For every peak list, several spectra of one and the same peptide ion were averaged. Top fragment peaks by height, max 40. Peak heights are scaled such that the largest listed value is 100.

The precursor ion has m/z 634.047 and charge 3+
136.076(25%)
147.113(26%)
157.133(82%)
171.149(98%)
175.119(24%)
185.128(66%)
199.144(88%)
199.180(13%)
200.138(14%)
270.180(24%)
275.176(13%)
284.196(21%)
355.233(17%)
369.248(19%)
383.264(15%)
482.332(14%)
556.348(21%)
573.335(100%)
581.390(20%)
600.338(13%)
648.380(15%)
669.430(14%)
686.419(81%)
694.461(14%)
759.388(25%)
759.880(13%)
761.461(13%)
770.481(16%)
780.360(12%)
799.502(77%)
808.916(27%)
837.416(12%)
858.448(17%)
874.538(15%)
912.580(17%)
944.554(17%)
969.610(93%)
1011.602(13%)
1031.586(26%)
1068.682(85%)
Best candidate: KNVTIITVSSYIAHLLK, 0.90
Molecular formula: C88H150N22O24; Explained intensity: 14%; Species: Escherichia coli; Residues the ladder does not order: K1-I5, S10-Y11, A13-L16
Marked peaks: 1031.586 -> y9, 147.113 -> y1, 136.076 -> immonium Y, 556.348 -> b5, 581.390 -> y5, 944.554 -> y8, 770.481 -> b7, 694.461 -> y6, 669.430 -> b6

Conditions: This one is from Escherichia coli. Fragmentation by HCD.